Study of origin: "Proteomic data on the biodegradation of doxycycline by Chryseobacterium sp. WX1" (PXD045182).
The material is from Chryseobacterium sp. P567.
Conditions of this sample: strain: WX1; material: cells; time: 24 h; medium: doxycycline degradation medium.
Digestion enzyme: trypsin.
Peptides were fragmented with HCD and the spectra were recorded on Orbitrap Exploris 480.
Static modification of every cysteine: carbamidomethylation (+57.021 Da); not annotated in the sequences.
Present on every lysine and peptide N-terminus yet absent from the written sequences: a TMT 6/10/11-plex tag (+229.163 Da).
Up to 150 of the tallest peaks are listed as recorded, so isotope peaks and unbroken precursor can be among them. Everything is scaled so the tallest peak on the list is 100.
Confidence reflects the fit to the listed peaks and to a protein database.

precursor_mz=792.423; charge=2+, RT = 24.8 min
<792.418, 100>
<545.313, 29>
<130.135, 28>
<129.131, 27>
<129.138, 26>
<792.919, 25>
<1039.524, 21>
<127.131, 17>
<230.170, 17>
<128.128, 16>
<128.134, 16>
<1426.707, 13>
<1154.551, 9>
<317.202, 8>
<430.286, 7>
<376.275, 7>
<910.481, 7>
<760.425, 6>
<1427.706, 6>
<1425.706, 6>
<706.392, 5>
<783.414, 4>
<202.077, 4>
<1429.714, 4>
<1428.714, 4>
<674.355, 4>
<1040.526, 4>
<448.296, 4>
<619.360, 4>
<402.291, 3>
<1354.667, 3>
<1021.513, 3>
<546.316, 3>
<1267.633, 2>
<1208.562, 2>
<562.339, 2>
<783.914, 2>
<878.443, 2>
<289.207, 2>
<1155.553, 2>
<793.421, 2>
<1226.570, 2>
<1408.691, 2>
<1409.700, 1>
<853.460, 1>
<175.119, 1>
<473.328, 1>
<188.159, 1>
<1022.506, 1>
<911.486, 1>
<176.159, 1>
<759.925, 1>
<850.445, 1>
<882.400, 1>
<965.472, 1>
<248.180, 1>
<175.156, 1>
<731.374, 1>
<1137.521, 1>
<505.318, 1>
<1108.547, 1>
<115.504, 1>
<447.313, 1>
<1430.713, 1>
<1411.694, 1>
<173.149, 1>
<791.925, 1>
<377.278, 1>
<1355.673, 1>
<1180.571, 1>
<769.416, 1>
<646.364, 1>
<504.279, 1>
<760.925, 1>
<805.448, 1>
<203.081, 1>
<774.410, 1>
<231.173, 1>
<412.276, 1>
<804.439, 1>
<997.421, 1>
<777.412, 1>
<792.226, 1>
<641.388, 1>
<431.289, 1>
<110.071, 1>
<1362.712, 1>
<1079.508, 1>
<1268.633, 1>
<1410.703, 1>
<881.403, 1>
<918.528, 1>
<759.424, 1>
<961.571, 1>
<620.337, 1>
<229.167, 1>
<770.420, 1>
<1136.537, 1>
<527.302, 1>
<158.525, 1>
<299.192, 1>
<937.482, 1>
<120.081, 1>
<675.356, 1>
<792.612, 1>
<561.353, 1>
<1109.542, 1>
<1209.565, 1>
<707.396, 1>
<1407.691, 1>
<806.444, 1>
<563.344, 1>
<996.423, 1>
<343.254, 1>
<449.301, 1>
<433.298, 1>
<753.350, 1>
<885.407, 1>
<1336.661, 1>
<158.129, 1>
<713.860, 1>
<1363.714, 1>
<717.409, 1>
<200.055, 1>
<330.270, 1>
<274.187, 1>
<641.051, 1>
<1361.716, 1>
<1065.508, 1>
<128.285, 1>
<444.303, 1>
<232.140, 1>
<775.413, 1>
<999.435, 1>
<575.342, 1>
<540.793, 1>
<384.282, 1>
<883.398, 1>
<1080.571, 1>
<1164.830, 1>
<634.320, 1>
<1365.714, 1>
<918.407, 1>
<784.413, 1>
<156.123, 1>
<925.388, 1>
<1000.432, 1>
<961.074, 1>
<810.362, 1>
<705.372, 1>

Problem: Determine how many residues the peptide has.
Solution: Its length is 11 residues.

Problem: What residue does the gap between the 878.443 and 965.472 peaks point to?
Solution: The residue mass of serine (S) is 87.032, which matches the gap of 87.029.

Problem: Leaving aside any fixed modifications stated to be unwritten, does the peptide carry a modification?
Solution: Yes, the peptide is modified: deamidation on N3.

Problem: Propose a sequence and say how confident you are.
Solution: SLN(deam)EGFSGGEK - near certain

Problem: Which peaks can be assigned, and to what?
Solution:
Imm-F 120.08
reporter 127.13
reporter 128.13
reporter 128.13
reporter 129.13
reporter 129.14
reporter 130.14
cleaved tag 230.17
cleaved tag isotope 231.17
a1 289.21
b1 317.20
y1 376.28
y1 isotope 377.28
a2 402.29
b2-H2O 412.28
b2 430.29
b2 isotope 431.29
y2 505.32
b3-H2O 527.30
b3 545.31
b3 isotope 546.32
y3 562.34
y3 isotope 563.34
y4 619.36
y10 2+ 634.32
a4 646.36
b4 674.36
b4 isotope 675.36
y5 706.39
y5 isotope 707.40
b5 731.37
p-H2O 2+ 783.41
p-H2O 2+ isotope 783.91
p-H2O 2+ 2nd isotope 784.41
p 2+ 792.42
p 2+ isotope 792.92
p 2+ 2nd isotope 793.42
a6 850.45
y6 853.46
b6 878.44
y7 910.48
y7 isotope 911.49
a7 937.48
b7 965.47
y8-H2O 1021.51
y8 1039.52
y8 isotope 1040.53
y9-H2O 1136.54
y9-NH3 1137.52
y9 1154.55
y9 isotope 1155.55
a10 1180.57
b10 1208.56
b10 isotope 1209.57
y10 1267.63
y10 isotope 1268.63

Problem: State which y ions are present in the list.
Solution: y1, y2, y3, y4, y5, y6, y7, y8, y9 and y10.

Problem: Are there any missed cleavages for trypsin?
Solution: There are none.